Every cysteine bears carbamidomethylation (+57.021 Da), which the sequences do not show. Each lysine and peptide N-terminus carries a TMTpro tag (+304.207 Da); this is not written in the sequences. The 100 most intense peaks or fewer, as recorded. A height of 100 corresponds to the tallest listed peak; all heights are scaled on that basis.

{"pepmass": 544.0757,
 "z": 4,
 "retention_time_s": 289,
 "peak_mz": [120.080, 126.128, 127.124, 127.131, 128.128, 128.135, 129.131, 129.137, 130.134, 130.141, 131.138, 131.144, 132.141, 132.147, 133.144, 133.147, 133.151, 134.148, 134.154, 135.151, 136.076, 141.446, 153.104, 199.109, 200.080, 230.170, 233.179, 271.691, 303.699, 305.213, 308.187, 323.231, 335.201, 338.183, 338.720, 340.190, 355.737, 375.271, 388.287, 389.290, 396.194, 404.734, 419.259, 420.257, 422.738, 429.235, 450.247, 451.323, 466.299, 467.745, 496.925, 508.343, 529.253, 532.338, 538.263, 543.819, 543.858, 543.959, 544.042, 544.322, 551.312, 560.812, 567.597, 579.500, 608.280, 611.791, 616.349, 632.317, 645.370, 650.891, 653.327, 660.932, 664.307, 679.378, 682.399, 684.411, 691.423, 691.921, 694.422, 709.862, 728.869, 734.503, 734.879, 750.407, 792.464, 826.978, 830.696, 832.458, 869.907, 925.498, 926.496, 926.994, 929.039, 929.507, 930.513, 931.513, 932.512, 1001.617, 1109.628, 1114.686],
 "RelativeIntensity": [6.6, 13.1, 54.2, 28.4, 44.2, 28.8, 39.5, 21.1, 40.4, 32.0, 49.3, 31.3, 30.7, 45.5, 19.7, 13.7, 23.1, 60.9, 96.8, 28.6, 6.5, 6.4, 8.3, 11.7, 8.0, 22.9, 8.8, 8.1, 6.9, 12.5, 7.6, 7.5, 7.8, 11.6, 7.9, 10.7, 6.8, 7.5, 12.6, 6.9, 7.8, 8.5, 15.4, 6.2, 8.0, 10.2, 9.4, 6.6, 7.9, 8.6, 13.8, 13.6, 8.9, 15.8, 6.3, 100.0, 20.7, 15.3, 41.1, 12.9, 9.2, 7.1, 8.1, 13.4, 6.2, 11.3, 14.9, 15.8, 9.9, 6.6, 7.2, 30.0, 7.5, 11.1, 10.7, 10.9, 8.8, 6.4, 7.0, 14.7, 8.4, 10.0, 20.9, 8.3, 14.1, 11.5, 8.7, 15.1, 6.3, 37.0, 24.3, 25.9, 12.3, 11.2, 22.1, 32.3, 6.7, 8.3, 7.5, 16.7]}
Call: GGIM[+15.9949]LPEKSQGK, probability 90%
PTMs: oxidation on M4; Matched intensity: 46%; Bond coverage: 6 of 11; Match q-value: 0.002; Protein match: 10 kDa heat shock protein, mitochondrial (HSPE1, P61604); Protein positions: 29-40; Taxon: Homo sapiens; Order taken from the database: G1-G2, P6-Q10
Peak annotations: reporter ion (126.128); reporter ion (127.124); reporter ion (127.131); reporter ion (128.128); reporter ion (128.135); reporter ion (129.131); reporter ion (129.137); reporter ion (130.134); reporter ion (130.141); reporter ion (131.138); reporter ion (131.144); reporter ion (132.141); reporter ion (132.147); reporter ion (133.144); reporter ion (133.147); reporter ion (133.151); reporter ion (134.148); reporter ion (134.154); reporter ion (135.151); whole tag (305.213); b2 (419.259); y1 (451.323); y2 (508.343); b3 (532.338); b4 (679.378); y7(2+) (691.423); y7(2+) 13C (691.921); b5 (792.464)

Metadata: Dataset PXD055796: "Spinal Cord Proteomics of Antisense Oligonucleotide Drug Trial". Sampled organism(s): Homo sapiens. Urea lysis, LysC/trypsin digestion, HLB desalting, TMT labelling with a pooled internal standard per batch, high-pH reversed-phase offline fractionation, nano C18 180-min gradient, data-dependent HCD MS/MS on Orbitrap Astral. Recorded for this sample: run type: fraction series; material: spinal cord tissue; extract: high-pH reversed-phase peptide fraction; fraction: 25. Digestion was done with trypsin. Instrument = Orbitrap Astral; fragmentation = HCD.